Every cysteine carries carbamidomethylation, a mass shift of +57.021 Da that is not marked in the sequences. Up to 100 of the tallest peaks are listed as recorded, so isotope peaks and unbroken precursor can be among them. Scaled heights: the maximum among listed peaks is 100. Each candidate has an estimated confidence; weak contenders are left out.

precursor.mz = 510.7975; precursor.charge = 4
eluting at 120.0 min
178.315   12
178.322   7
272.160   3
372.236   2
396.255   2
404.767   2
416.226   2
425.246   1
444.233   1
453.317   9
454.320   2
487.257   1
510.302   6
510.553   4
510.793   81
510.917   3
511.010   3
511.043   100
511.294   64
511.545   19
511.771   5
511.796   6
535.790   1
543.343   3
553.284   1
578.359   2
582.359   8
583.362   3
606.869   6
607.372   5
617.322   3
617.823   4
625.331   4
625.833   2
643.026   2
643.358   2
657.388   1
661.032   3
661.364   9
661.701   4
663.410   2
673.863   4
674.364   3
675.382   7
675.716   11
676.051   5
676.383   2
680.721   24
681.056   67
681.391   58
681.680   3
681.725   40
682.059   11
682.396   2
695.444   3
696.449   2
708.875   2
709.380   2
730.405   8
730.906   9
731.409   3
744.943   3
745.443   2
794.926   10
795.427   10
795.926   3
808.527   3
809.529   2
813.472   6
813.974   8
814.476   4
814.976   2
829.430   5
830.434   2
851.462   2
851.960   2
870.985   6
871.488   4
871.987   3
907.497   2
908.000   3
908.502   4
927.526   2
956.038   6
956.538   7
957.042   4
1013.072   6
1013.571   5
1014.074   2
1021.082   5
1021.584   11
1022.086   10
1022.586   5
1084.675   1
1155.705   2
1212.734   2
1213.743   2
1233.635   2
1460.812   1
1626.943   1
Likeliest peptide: LPKPELIYLAGLYHDIGK
Match confidence: 0.90
Monoisotopic mass: 2039.1455 Da
Share of listed intensity explained: 59%
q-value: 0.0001
Residues the ladder does not order: L12-Y13
Ion assignments: 511.043 precursor++++ 13C; 510.793 precursor++++; 511.294 precursor++++ 13C2; 680.721 precursor+++; 511.545 precursor++++ 13C3; 794.926 z14++; 795.427 z14++ 13C; 730.906 z13++ 13C; 453.317 c4; 730.405 z13++; 813.974 c14++ 13C; 582.359 c5; 956.538 c17++ 13C; 813.472 c14++; 956.038 c17++; 606.869 c11++; 870.985 c15++; 829.430 z7; 607.372 c11++ 13C; 871.488 c15++ 13C; 814.476 c14++ 13C2; 617.823 z11++ 13C; 625.331 y11++; 957.042 c17++ 13C2; 908.502 z16++ 13C2; 731.409 z13++ 13C2; 695.444 c6; 908.000 z16++ 13C; 617.322 z11++; 808.527 c7; 583.362 c5 13C; 871.987 c15++ 13C2; 795.926 z14++ 13C2; 744.943 c13++; 814.976 c14++ 13C3; 851.462 y15++; 809.529 c7 13C; 907.497 z16++; 625.833 y11++ 13C; 643.358 y17+++ 13C; 454.320 c4 13C; 851.960 y15++ 13C; 404.767 c7++; 1155.705 c10; 830.434 z7+H; 927.526 c16++; 396.255 b7++; 578.359 c10++; 643.026 y17+++; 1212.734 c11; 696.449 c6 13C; 745.443 c13++ 13C; 1213.743 c11 13C; 1233.635 z11; 416.226 z4; 535.790 z10++; 487.257 y9++; 553.284 z5; 1460.812 z13+H; 1084.675 c9

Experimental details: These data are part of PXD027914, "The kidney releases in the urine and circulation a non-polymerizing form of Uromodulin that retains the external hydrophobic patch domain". For digestion, trypsin was used. Fragmented by EThcD.